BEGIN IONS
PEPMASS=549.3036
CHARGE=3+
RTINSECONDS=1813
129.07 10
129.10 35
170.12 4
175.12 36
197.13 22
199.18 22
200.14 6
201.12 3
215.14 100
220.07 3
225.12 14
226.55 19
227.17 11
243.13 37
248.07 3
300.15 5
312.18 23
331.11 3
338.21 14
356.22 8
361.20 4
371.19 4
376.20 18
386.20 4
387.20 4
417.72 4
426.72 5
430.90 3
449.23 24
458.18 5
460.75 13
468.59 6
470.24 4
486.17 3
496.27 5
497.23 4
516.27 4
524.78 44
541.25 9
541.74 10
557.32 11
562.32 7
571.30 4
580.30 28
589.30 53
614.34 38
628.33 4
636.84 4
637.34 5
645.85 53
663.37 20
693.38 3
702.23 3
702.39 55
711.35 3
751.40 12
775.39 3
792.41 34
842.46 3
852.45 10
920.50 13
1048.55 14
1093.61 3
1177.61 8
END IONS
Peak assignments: internal GA = 129.07, y1 = 175.12, internal IL-CO = 199.18, internal AK = 200.14, a2 = 215.14, y3++ = 225.12, internal IL = 227.17, b2 = 243.13, internal LEG = 300.15, y2 = 312.18, b3-H2O = 338.21, b3 = 356.22, internal LEGA = 371.19, internal EGAK = 386.20, y11+++ = 430.90, y3 = 449.23, y7++ = 460.75, y12+++ = 468.59, y8++ = 496.27, y9-NH3++ = 516.27, y9++ = 524.78, y4 = 562.32, y10-H2O++ = 580.30, y10++ = 589.30, y11-H2O++ = 636.84, y11-H2O++ 13C = 637.34, y11++ = 645.85, y5 = 663.37, y12-H2O++ = 693.38, y12++ = 702.39, y6 = 792.41, y7 = 920.50, y9 = 1048.55, y10 = 1177.61
Best hit: EILLEGAKETIHHR
Estimated confidence: almost certain, 99%
Next best: n/a
PTMs: none | Theoretical neutral mass: 1644.8948 Da | Error: -3.5 ppm | Share of listed intensity explained: 73% | Bond coverage: 12 of 13 | Protein: Serine-pyruvate aminotransferase/archaeal aspartate aminotransferase (Ferpe_0342, H9UAE0) | Protein positions: 18-31 | Termini: one end was not made by the enzyme | Stretches of unproven order: E1-I2

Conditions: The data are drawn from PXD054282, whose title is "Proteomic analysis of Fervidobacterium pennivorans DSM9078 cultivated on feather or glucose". The sample under study is from Fervidobacterium pennivorans DSM 9078. Conditions of this sample: strain: DSM 9078; genome: CP003260. Protease used: trypsin. The spectra were recorded on Orbitrap Exploris 480.